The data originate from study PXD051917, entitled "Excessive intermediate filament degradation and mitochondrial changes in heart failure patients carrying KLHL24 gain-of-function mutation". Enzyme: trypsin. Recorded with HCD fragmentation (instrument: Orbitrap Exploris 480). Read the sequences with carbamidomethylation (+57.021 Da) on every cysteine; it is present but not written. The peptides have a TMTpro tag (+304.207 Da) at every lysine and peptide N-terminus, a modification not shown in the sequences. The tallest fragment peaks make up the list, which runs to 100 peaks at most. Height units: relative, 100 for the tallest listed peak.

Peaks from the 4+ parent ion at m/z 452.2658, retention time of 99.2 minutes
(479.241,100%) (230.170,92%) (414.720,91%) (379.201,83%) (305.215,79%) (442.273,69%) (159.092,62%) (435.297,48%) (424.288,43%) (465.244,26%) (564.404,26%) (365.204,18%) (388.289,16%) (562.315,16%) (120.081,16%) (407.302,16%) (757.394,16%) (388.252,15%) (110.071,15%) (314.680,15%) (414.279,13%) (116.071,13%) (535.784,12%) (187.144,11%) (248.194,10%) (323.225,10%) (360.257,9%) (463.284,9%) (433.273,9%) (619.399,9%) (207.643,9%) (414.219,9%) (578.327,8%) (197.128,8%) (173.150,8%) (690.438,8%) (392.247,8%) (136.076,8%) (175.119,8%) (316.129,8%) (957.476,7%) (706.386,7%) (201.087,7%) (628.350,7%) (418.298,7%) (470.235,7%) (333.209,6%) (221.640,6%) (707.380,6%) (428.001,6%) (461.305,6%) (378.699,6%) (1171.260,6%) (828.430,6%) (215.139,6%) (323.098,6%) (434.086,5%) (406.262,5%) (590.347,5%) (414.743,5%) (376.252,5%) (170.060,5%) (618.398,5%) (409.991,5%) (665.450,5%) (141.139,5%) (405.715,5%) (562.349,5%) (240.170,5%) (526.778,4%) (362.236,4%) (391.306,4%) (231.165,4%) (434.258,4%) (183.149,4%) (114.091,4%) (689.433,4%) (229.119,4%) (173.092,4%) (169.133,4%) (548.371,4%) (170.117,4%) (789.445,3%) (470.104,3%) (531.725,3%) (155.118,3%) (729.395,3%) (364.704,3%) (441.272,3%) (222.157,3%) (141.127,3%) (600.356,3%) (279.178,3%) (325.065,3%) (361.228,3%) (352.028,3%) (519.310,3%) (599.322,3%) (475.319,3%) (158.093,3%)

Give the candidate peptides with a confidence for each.
HWEAELATLK
ID confidence: 0.99

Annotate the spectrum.
y2	564.40
y3	665.45
b1	442.27
b1(2+)	221.64
b2	628.35
b2(2+)	314.68
b3	757.39
b3(2+)	379.20
b4	828.43
b4(2+)	414.72
b5	957.48
b5(2+)	479.24
b6(2+)	535.78
b4-H2O(2+)	405.72
b5-H2O(2+)	470.24
b6-H2O(2+)	526.78
a1	414.28
a2	600.36
a3	729.40
AT internal	173.09
TL-CO internal	187.14
TL-H2O internal	197.13
EA internal	201.09
TL internal	215.14
WE internal	316.13
immonium H	110.07
immonium W	159.09
tag ion	305.22

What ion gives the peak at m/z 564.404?
That's y2 at m/z 564.404, in other words the last 2 residues (LK), charge 1+.

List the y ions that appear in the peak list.
y2 and y3.

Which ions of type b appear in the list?
b1, b2, b3, b4, b5 and b6.

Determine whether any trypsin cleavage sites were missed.
None present.